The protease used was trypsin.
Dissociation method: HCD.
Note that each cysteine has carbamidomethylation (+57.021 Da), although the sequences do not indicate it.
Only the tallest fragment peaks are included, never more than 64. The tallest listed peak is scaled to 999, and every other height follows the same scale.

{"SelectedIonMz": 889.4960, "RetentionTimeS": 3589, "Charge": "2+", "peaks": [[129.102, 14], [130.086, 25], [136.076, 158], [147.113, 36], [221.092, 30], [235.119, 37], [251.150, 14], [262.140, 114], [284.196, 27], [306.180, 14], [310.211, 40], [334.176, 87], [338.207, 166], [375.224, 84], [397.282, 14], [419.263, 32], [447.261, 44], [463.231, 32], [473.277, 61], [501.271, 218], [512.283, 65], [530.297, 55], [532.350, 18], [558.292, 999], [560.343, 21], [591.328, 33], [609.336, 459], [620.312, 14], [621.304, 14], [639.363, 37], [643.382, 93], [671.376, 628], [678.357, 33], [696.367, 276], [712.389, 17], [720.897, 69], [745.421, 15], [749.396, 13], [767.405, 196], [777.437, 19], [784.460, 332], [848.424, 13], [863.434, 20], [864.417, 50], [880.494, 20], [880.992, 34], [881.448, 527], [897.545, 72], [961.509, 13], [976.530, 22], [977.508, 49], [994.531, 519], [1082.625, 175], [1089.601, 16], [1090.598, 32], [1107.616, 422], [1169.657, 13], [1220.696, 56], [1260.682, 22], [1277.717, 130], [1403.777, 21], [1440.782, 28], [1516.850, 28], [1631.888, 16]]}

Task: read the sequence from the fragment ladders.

Charge 2+ and m/z 889.4960 put the neutral mass of the precursor at 1776.977 Da.

y ions, from the C-terminus, starting at water plus a proton (19.018):
y1 147.113: +128.095 = K
y2 262.140: +115.027 = D
y3 375.224: +113.084 = L/I
y4 512.283: +137.059 = H
y5 609.336: +97.053 = P
y6 696.367: +87.031 = S
y7 767.405: +71.038 = A
y8 881.448: +114.043 = N
y9 994.531: +113.083 = L/I
y10 1107.616: +113.085 = L/I
y11 1220.696: +113.080 = L/I
y12 1277.717: +57.021 = G
y13 1440.782: +163.065 = Y
Whole peptide (MH+) minus the last y ion: 337.20 = residues left unassigned

Reading the b ions from the N-terminus, with a proton (1.007) as the start:
b(n) 338.207: +337.200 = residues left unassigned
b(n) 501.271: +163.064 = Y
b(n) 558.292: +57.021 = G
b(n) 671.376: +113.084 = L/I
b(n) 784.460: +113.084 = L/I
b(n) 897.545: +113.085 = L/I
b(n) 1082.625: +185.080 = a gap, perhaps A + N, or G + Q
b(n) 1169.657: +87.032 = S
b(n) 1403.777: +234.120 = a gap, perhaps A + Y, or F + S, or H + P
b(n) 1516.850: +113.073 = L/I
b(n) 1631.888: +115.038 = D
(MH+ - H2O) less the final b ion: 128.09 = K

The steps fix [337.200]YGLLLNASPHLDK, where a mass stands for residues that they leave open. Any L could be I.

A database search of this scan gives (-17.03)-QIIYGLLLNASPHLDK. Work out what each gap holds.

337.200 = (-17.03)-QII (calculated 337.200)
Calculated mass 1776.977 Da; observed 1776.977 Da.

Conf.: 99%
Fragment ions: 129.102 y_1-18 | 130.086 y_1-17 | 136.076 Y immonium | 147.113 y_1 | 221.092 internal YG | 235.119 internal PH | 251.150 internal HL | 262.140 y_2 | 284.196 internal GLL | 310.211 a_3 | 334.176 internal IYG | 338.207 b_3 | 375.224 y_3 | 397.282 internal GLLL | 447.261 internal IIYG | 463.231 internal PHLD | 473.277 a_4 | 501.271 b_4 | 512.283 y_4 | 530.297 a_5 | 558.292 b_5 | 591.328 y_5-18 | 609.336 y_5 | 639.363 y_12^2 | 643.382 a_6 | 671.376 b_6 | 678.357 y_6-18 | 696.367 y_6 | 712.389 y_13-17^2 | 720.897 y_13^2 | 749.396 y_7-18 | 767.405 y_7 | 777.437 y_14^2 | 784.460 b_7 | 863.434 y_8-18 | 864.417 y_8-17 | 880.494 precursor-18^2 | 880.992 precursor-18^2 isotope | 881.448 y_8 | 897.545 b_8 | 977.508 y_9-17 | 994.531 y_9 | 1082.625 b_10 | 1089.601 y_10-18 | 1090.598 y_10-17 | 1107.616 y_10 | 1169.657 b_11 | 1220.696 y_11 | 1277.717 y_12 | 1403.777 b_13 | 1440.782 y_13 | 1516.850 b_14 | 1631.888 b_15